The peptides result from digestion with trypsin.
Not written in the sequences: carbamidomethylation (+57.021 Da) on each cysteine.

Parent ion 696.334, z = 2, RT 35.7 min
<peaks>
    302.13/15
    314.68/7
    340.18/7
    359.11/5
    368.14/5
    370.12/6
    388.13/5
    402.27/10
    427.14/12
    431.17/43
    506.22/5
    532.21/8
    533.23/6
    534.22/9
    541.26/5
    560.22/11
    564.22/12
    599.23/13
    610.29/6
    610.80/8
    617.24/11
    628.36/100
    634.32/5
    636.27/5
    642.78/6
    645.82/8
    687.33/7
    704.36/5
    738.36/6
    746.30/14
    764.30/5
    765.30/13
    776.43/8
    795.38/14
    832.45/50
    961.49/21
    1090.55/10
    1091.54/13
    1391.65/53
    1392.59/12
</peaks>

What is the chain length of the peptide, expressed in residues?
Residues: 13.

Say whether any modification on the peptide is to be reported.
No modifications to list.

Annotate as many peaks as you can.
{"402.27": "y4", "628.36": "y6", "314.68": "y6++", "832.45": "y8", "961.49": "y9", "1090.55": "y10", "610.29": "y11++", "645.82": "y12++", "302.13": "b3", "431.17": "b4", "560.22": "b5", "617.24": "b6", "764.30": "b7", "599.23": "b6-H2O", "746.30": "b7-H2O", "687.33": "prec-H2O++", "1391.65": "prec", "340.18": "PEL internal", "388.13": "EEE internal", "610.80": "y11++ isotope"}

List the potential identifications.
TAEEEGFPELAAK
Chance of being right: 0.99

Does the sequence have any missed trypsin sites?
The peptide contains none.

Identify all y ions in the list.
y4, y6, y8, y9, y10, y11 and y12.